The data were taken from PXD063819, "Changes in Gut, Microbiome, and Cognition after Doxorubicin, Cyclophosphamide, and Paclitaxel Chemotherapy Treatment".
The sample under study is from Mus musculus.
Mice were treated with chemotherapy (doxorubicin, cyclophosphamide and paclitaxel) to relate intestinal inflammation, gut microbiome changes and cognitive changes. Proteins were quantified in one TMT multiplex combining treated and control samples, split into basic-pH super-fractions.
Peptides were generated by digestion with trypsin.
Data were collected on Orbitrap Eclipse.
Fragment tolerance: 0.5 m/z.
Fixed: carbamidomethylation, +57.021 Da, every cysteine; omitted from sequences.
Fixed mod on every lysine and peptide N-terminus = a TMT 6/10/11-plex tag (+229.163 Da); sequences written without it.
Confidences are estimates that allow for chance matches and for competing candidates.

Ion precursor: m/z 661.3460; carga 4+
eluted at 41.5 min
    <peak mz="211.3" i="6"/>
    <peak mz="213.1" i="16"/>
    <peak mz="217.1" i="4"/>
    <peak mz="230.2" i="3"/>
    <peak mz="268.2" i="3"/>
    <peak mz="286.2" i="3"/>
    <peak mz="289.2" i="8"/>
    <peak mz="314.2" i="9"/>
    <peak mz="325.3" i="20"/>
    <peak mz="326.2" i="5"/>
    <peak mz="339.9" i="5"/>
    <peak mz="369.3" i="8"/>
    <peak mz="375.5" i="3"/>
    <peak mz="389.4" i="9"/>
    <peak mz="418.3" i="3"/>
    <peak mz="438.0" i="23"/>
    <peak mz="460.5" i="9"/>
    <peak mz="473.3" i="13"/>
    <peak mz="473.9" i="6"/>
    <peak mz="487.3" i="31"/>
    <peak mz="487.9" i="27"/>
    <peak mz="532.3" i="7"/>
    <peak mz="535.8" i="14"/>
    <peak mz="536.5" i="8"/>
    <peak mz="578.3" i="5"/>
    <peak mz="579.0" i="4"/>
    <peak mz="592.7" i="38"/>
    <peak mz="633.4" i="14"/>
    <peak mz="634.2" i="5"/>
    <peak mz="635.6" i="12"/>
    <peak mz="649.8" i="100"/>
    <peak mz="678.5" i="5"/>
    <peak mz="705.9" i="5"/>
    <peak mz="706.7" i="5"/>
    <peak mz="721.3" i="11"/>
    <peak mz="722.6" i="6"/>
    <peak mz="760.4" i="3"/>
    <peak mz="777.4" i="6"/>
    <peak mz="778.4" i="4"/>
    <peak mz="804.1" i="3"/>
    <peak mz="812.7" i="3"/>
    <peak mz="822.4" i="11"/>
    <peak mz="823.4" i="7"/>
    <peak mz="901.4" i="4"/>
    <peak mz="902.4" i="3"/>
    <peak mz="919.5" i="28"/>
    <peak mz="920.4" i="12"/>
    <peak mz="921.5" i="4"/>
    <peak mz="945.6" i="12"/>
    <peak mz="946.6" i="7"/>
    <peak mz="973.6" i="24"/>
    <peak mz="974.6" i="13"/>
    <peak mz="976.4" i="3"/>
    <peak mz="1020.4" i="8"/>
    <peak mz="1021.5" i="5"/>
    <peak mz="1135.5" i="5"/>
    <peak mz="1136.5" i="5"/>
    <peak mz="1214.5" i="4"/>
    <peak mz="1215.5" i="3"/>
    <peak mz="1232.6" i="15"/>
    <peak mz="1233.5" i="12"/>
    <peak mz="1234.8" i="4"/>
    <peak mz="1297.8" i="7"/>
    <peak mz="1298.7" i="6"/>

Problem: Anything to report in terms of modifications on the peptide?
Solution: No, none to report.

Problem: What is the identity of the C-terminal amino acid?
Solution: Arginine [R].

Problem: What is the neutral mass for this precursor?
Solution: M = (m/z − 1.00728) × 4 = 2641.355 Da.

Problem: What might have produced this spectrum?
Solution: RYEVPVPLNIPDTPTSSEENR
Assignment confidence: 99%

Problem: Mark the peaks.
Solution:
649.8  b9++
592.7  b8++
487.3  b6++
919.5  y8
973.6  b6
438.0  b5++
1232.6  y11
535.8  b7++
974.6  b6 13C
945.6  a6
920.4  y8 13C
1233.5  y11 13C
721.3  y6
822.4  y7
389.4  b4++
460.5  y8++
1020.4  y9
289.2  y2
823.4  y7 13C
532.3  b2-NH3
1297.8  b9
777.4  b4
1298.7  b9 13C
1021.5  y9 13C
339.9  b3++
705.9  b10++
1135.5  y10
678.5  b3
901.4  y8-H2O
778.4  b4 13C
418.3  y3
760.4  b4-NH3

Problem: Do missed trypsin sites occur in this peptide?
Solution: Missed sites: 1, after R1.